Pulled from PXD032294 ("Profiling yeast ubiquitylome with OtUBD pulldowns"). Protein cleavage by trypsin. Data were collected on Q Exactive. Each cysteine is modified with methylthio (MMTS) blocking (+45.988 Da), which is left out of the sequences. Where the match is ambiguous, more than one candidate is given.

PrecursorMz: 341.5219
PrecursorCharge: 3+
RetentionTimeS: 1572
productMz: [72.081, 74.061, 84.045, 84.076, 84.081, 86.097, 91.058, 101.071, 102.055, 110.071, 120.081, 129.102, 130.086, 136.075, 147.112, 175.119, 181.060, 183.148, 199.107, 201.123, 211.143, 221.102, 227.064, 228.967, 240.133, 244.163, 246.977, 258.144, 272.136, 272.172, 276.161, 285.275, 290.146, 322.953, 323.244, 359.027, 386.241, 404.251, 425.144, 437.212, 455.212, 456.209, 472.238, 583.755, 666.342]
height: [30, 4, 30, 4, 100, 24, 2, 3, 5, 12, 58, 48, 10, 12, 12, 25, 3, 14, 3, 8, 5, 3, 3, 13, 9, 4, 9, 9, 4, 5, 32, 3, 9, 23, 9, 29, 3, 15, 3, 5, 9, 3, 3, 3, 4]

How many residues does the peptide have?
It has 8 residues.

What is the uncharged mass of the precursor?
First m/z − 1.00728, then × 3: 1021.544 Da.

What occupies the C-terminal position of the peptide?
Residue: lysine (K).

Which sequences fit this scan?
KVEDFKEK (almost certain, 99%)

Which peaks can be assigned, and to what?
147.112 (y1), 74.061 (y1++), 404.251 (y3), 276.161 (y4++), 666.342 (y5), 472.238 (b4), 129.102 (y1-H2O), 130.086 (y1-NH3), 258.144 (y2-H2O), 386.241 (y3-H2O), 211.143 (b2-NH3), 455.212 (b4-NH3), 72.081 (immonium V), 84.045 (immonium E-H2O), 84.081 (immonium K-NH3), 102.055 (immonium E), 120.081 (immonium F)